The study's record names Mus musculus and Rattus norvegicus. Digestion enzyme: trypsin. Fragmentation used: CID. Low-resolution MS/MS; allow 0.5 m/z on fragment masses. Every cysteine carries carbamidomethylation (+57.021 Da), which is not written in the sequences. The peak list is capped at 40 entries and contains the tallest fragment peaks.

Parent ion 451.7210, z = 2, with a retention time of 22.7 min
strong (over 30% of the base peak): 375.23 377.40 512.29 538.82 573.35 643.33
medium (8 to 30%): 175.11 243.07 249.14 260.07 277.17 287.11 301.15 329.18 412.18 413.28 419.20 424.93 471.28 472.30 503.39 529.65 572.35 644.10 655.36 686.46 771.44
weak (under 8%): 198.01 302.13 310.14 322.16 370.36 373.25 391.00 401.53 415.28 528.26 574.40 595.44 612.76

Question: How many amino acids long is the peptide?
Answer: 7 residues long.

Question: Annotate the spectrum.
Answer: 175.11 is y1+; 375.23 is y3+; 512.29 is y4+; 643.33 is y5+; 322.16 is y5++; 771.44 is y6+; 260.07 is b2+; 391.00 is b3+; 528.26 is b4+; 377.40 is y6-H2O++; 243.07 is b2-NH3+; 373.25 is b3-H2O+

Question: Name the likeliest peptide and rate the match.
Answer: MQMHSLR [99%]

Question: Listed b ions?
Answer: b2, b3 and b4.

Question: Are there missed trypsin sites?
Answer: Zero missed sites.